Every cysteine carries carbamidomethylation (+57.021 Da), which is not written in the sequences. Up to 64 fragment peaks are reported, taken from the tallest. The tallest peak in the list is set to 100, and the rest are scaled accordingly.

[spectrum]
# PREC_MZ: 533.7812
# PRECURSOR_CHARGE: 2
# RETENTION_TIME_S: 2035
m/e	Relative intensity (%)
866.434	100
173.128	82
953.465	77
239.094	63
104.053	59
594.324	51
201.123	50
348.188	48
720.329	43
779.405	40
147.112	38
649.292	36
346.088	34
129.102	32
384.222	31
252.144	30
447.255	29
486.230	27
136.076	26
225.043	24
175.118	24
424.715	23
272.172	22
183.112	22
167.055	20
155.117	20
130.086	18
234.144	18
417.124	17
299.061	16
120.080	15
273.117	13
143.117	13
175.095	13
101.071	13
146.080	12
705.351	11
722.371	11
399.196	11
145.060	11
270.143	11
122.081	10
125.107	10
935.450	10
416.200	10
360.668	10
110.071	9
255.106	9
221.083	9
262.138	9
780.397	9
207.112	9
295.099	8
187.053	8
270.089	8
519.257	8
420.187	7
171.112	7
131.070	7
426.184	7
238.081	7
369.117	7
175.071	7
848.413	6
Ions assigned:
147.112	y1
234.144	y2
348.188	y3
447.255	y4
594.324	y5
779.405	y7
866.434	y8
953.465	y9
201.123	b2
129.102	y1-H2O
130.086	y1-NH3
705.351	y6-NH3
424.715	y8-H2O(2+)
935.450	y9-H2O
183.112	b2-H2O
270.143	b3-H2O
173.128	a2
145.060	int(SG)
175.071	int(SS)
255.106	int(SGQ-H2O)
273.117	int(SGQ)
420.187	int(SGQF)
101.071	imm(Q)
120.080	imm(F)
Likeliest peptide: LSSGQFVNSK [high]
Chemical formula: C46H75N13O16 | Theoretical neutral mass: 1065.5455 Da | Matched intensity: 51% | Protein match: Bulb-type lectin domain-containing protein (AXG93_2923s1010, A0A176W3V3) | Precursor neutral mass: 1065.548 Da | Residues the ladder does not order: G4-Q5

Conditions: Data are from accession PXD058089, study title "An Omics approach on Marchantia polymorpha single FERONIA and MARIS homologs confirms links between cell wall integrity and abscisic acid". This one is from Marchantia polymorpha. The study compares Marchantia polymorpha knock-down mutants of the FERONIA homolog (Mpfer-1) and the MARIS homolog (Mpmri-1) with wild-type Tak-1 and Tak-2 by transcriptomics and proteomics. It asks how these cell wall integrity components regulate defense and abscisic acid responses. Experimental condition: run type: fraction series; material: thallus with rhizoids; pooled conditions: Tak-1, Tak-2, Mpfer-1, Mpmri-1; extract: strong cation exchange fractionation; fraction: SCX fraction 6. Digestion enzyme: trypsin. Note that the data were acquired on Q Exactive Plus with HCD fragmentation.